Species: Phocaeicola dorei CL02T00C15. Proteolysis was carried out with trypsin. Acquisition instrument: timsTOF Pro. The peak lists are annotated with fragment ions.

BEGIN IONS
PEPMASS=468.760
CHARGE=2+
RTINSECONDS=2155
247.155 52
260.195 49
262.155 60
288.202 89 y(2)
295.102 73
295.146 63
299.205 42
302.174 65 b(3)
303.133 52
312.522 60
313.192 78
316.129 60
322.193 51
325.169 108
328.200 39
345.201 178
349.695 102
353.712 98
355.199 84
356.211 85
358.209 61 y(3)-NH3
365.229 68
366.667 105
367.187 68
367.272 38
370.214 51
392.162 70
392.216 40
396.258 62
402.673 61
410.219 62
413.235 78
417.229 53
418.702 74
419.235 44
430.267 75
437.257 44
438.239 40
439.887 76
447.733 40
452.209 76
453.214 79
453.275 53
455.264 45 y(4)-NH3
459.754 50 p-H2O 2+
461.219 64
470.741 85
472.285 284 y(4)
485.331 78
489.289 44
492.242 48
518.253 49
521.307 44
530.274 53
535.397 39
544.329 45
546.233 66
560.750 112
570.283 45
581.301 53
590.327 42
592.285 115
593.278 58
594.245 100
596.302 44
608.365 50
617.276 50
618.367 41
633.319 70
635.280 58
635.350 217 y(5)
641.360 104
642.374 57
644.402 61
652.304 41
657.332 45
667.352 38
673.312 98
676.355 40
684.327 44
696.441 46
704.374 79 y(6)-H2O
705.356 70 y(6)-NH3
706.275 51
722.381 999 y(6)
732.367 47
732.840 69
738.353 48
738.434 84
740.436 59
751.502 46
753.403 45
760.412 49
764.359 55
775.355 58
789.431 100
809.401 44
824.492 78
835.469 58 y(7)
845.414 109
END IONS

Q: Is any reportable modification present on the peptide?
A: Negative.

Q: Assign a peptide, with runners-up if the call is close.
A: TLSYPSLR - very high, 99%